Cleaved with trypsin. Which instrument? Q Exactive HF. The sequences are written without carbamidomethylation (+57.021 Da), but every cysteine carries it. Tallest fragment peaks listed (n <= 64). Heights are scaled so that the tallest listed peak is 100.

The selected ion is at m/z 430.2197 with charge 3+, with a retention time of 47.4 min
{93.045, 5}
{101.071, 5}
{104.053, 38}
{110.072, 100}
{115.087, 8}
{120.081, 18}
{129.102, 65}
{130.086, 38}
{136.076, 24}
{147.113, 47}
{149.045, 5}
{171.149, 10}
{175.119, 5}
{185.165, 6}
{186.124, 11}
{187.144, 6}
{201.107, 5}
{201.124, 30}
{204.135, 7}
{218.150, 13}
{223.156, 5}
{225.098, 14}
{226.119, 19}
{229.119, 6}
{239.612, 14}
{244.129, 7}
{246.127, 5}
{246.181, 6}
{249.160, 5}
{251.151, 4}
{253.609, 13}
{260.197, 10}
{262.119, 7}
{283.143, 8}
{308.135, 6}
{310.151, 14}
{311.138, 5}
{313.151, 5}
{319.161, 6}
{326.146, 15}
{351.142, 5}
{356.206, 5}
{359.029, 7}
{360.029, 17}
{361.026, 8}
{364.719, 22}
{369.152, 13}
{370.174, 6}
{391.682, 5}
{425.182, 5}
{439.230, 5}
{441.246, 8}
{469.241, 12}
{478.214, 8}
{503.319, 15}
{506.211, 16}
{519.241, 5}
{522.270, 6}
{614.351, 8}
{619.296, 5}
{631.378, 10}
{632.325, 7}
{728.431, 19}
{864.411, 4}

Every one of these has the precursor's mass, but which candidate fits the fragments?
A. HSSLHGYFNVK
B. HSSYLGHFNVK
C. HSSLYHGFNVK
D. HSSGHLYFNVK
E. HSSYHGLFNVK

Final answer: D, HSSGHLYFNVK. Count of matched b and y ions: 6 for A, 4 for B, 4 for C, 9 for D and 4 for E.

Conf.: confident, 99%
Annotated peaks: [(110.072, "imm. H"), (120.081, "imm. F"), (129.102, "y1-H2O"), (130.086, "y1-NH3"), (136.076, "imm. Y"), (147.113, "y1"), (225.098, "b2"), (246.181, "y2"), (253.609, "b5++"), (310.151, "b6++"), (351.142, "b4-H2O"), (369.152, "b4"), (391.682, "b7++"), (425.182, "internal-YFN"), (478.214, "a5"), (506.211, "b5"), (619.296, "b6")]